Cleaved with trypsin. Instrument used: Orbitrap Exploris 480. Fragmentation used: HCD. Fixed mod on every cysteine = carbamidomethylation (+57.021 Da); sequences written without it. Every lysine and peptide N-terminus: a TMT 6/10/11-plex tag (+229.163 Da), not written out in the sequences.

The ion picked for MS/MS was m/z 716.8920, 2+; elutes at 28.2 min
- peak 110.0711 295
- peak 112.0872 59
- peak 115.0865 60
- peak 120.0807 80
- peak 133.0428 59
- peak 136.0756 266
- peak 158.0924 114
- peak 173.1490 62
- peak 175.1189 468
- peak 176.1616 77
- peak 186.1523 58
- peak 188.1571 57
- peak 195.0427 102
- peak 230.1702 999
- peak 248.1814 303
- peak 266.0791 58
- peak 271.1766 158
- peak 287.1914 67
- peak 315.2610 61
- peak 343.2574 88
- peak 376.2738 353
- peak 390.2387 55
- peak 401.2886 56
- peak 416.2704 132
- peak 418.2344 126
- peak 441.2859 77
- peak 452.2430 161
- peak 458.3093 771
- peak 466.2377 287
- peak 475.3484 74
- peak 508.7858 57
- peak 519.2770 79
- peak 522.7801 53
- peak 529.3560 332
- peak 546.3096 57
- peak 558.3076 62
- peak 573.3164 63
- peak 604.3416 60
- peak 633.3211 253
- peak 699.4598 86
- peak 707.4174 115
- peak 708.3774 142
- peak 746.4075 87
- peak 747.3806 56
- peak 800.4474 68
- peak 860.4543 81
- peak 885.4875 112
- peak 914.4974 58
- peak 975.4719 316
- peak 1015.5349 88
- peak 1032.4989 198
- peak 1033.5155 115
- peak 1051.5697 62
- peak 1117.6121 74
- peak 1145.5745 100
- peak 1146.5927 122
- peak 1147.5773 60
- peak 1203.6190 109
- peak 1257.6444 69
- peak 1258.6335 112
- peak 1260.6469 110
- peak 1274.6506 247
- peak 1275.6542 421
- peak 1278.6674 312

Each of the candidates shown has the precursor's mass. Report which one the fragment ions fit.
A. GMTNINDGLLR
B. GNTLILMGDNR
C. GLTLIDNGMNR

A
Looking at matched b and y ions, we get 16 for A, 3 for B and 4 for C.

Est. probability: 99%
Identified fragments:
mz,ion
230.1702,intact tag
458.3093,y(4)
175.1189,y(1)
975.4719,b(7)
633.3211,b(4)
1032.4989,b(8)
271.1766,y(2)-17
708.3774,precursor-17^2
418.2344,b(2)
1146.5927,y(10)
158.0924,y(1)-17
1145.5745,b(9)
1015.5349,y(9)
746.4075,b(5)
860.4543,b(6)
519.2770,b(3)
441.2859,y(4)-17
800.4474,y(7)
287.1914,b(1)
112.0872,imm R-17
914.4974,y(8)
401.2886,y(3)
390.2387,a(2)